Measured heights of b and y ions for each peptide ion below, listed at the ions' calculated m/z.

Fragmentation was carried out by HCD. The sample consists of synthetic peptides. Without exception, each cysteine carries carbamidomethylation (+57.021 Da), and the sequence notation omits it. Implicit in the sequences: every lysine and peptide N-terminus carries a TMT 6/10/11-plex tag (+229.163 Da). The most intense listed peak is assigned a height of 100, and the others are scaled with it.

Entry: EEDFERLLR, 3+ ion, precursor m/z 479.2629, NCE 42
603.282,100 "b3+"
175.119,89 "y1+"
417.253,80 "y6++"
488.255,37 "b2+"
359.213,34 "b1+"
401.287,34 "y3+"
518.251,27 "b6++"
279.198,25 "y4++"
288.203,25 "y2+"
474.767,10 "y7++"
539.288,10 "y8++"
750.351,9 "b4+"
879.393,6 "b5+"
343.719,5 "y5++"
574.793,4 "b7++"
557.388,2 "y4+"
1077.569,1 "y8+"

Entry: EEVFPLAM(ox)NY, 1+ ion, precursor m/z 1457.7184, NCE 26
734.392,100 "b4+"
1015.566,44 "b7+"
724.333,40 "y6+"
944.529,37 "b6+"
587.324,31 "b3+"
871.402,16 "y7+"
1162.602,15 "b8+"
1276.645,11 "b9+"
488.255,10 "b2+"
831.445,8 "b5+"
359.213,4 "b1+"
443.159,2 "y3+"
514.197,2 "y4+"
970.470,1 "y8+"
1099.513,1 "y9+"

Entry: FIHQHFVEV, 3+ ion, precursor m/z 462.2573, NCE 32
446.753,100 "b5++"
520.287,57 "b6++"
755.440,33 "b4+"
118.086,20 "y1+"
378.224,17 "b4++"
627.382,17 "b3+"
569.822,13 "b7++"
490.323,11 "b2+"
634.343,8 "b8++"
377.239,7 "b1+"
314.194,3 "b3++"
892.499,2 "b5+"
247.129,1 "y2+"

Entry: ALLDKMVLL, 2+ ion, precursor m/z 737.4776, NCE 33
615.388,100 "b7++"
671.930,89 "b8++"
565.854,40 "b6++"
642.402,27 "b4+"
832.553,18 "y5+"
301.207,16 "b1+"
414.291,11 "b2+"
500.334,10 "b5++"
527.375,8 "b3+"
947.580,5 "y6+"
1060.664,5 "y7+"
1173.748,5 "y8+"
245.186,2 "y2+"

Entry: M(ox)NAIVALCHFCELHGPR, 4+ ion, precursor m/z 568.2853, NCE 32
798.382,100 "y13++"
748.848,79 "y12++"
491.249,78 "b2+"
562.286,77 "b3+"
675.370,50 "b4+"
656.787,44 "y10++"
576.772,35 "y9++"
713.329,32 "y11++"
1015.478,27 "y8+"
329.193,26 "y3+"
868.409,21 "y7+"
466.252,20 "y4+"
854.924,14 "y14++"
1152.537,13 "y9+"
532.591,11 "y13+++"
774.438,11 "b5+"
499.568,10 "y12+++"
579.336,9 "y5+"
845.475,8 "b6+"
233.630,7 "y4++"
508.243,7 "y8++"
708.379,7 "y6+"
475.889,6 "y11+++"
846.399,6 "b12++"
175.119,5 "y1+"
272.172,5 "y2+"
290.172,5 "y5++"
1312.567,5 "y10+"
384.850,4 "y9+++"
438.194,4 "y10+++"
377.206,3 "b1+"
701.862,2 "b10++"
902.941,2 "b13++"
958.559,2 "b7+"
434.708,1 "y7++"
570.285,1 "y14+++"
628.328,1 "b9++"
781.878,1 "b11++"

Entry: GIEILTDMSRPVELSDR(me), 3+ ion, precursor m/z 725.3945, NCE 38
602.311,100 "y10++"
189.135,82 "y1+"
829.441,54 "y7+"
993.524,41 "b16++"
971.561,40 "b7+"
529.318,34 "b3+"
642.402,34 "b4+"
673.371,26 "b10++"
755.486,18 "b5+"
835.953,16 "b13++"
504.278,15 "y4+"
400.276,11 "b2+"
633.320,10 "y5+"
823.433,10 "y14++"
287.192,9 "b1+"
887.954,9 "y15++"
415.224,7 "y7++"
732.389,6 "y6+"
766.891,6 "y13++"
856.534,6 "b6+"
944.496,6 "y16++"
892.495,5 "b14++"
936.011,4 "b15++"
1102.602,4 "b8+"
391.194,3 "y3+"
536.791,3 "y9++"
771.432,3 "b12++"
1072.575,3 "y9+"
304.162,2 "y2+"
493.275,2 "y8++"
1189.634,2 "b9+"

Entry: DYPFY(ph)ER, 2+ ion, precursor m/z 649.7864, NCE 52
345.197,100 "b1+"
175.119,53 "y1+"
508.260,48 "b2+"
605.313,9 "b3+"
304.162,7 "y2+"
791.312,4 "y5+"
547.191,3 "y3+"
752.382,3 "b4+"
954.376,3 "y6+"
694.260,2 "y4+"

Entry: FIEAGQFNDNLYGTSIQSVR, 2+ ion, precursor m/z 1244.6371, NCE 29
1237.654,100 "y11+"
619.365,79 "b3+"
1251.621,74 "b9+"
377.239,62 "b1+"
690.402,53 "b4+"
490.323,49 "b2+"
847.463,45 "y8+"
875.482,39 "b6+"
1010.527,33 "y9+"
1798.872,33 "y16+"
1869.909,31 "y17+"
1613.792,29 "y14+"
1799.880,28 "b14+"
1022.551,27 "b7+"
1466.723,27 "y13+"
175.119,26 "y1+"
1478.748,25 "b11+"
1641.811,22 "b12+"
1998.952,22 "y18+"
689.394,21 "y6+"
747.424,20 "b5+"
1365.664,20 "b10+"
1352.680,17 "y12+"
1136.594,15 "b8+"
1123.611,14 "y10+"
361.219,12 "y3+"
489.278,12 "y4+"
790.442,9 "y7+"
1741.850,9 "y15+"
602.362,7 "y5+"
1698.833,5 "b13+"
274.187,4 "y2+"
1886.912,3 "b15+"

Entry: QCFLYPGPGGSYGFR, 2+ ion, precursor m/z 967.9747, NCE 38
994.474,100 "y10+"
778.412,94 "b4+"
665.328,91 "b3+"
358.229,74 "b1+"
941.475,61 "b5+"
518.259,60 "b2+"
175.119,57 "y1+"
1157.537,26 "y11+"
897.421,16 "y9+"
1577.721,14 "y14+"
840.400,12 "y8+"
542.272,10 "y4+"
322.187,9 "y2+"
379.209,8 "y3+"
1417.690,8 "y13+"
1095.549,7 "b7+"
629.304,6 "y5+"
686.326,6 "y6+"

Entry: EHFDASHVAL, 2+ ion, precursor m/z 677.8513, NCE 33
527.251,100 "b7++"
576.785,41 "b8++"
916.436,38 "b6+"
612.304,28 "b9++"
758.367,14 "b4+"
829.404,13 "b5+"
458.722,10 "b6++"
415.206,6 "b5++"
496.272,5 "b2+"
1053.495,4 "b7+"
359.213,3 "b1+"
439.266,3 "y4+"
643.340,3 "b3+"
203.139,2 "y2+"
597.336,1 "y6+"